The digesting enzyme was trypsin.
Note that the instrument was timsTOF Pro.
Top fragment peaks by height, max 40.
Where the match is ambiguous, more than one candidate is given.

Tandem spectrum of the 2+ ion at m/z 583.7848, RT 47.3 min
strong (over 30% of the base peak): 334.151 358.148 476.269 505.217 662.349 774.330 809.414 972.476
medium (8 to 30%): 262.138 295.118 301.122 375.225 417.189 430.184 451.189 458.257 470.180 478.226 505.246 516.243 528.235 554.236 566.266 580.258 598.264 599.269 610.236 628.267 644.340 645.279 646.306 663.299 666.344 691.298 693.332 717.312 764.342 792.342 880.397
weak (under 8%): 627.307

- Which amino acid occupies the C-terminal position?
  Residue: lysine (K).

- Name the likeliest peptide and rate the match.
  GHYFWTLDK - 99%

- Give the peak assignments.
  262.138 y2
375.225 y3
476.269 y4
662.349 y5
809.414 y6
972.476 y7
358.148 b3
505.217 b4
691.298 b5
792.342 b6
458.257 y4-H2O
644.340 y5-H2O
478.226 y7-NH3^2
774.330 b6-H2O
663.299 a5
764.342 a6
334.151 int FW
516.243 int WTLD
598.264 int YFWT